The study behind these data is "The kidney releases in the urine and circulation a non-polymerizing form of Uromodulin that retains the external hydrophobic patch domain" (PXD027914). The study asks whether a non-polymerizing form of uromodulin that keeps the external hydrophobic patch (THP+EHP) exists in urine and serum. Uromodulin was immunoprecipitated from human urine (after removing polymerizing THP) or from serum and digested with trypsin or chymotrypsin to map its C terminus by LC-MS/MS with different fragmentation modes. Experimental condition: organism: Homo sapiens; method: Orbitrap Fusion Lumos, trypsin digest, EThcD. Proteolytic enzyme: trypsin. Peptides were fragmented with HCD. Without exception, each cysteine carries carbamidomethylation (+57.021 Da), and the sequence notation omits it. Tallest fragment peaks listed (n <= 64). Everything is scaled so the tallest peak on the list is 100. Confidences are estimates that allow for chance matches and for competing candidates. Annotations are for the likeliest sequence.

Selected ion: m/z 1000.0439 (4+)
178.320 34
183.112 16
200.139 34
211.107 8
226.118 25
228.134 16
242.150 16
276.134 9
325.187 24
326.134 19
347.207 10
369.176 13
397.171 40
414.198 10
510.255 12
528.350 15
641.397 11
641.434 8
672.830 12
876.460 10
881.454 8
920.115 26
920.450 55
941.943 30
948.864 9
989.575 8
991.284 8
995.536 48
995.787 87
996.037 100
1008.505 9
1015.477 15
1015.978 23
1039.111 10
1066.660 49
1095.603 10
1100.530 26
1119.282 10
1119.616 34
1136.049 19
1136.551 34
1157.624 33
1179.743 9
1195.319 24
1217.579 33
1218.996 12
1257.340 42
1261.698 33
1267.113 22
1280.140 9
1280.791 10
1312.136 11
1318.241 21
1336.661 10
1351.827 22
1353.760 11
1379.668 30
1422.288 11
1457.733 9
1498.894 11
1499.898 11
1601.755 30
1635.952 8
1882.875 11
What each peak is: 528.350 is y5, 641.434 is y6 +I, 1066.660 is y11, 1179.743 is y12 +L, 1280.791 is y13 +T, 1351.827 is y14 +A, 1498.894 is y15 +F, 1635.952 is y16 +H, 989.575 is y20++, 1039.111 is y21++ +V, 1261.698 is y26++, 1318.241 is y27++ +I, 1353.760 is y28++ +A, 1422.288 is y29++ +H, 1095.603 is y33+++, 1119.282 is y34+++ +A, 1157.624 is y35+++ +D, 1195.319 is y36+++ +L, 1218.996 is y37+++ +A, 1257.340 is y38+++ +D, 228.134 is b2 +QV, 414.198 is b4 +DA, 211.107 is b2-NH3, 326.134 is b3-NH3, 397.171 is b4-NH3, 510.255 is b5-NH3, 1008.505 is b10-H2O, 1136.551 is b11-H2O, 672.830 is b13-H2O++, 1457.733 is b14-H2O, 200.139 is a2, 995.536 is p-H2O++++, 995.787 is p-NH3++++, 242.150 is internal LQ, 996.037 is p-NH3++++ isotope, 1119.616 is y34+++ isotope, 1499.898 is y15 isotope
Candidate: QVDALDAEALQHAISGSDVVISAAHFATLPASAVIGPVKK
Reliability: 0.99
Mods: none
Calculated monoisotopic mass: 3996.1320 Da
Error: +3.6 ppm
Intensity explained: 62%
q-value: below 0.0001
Precursor neutral mass: 3996.146 Da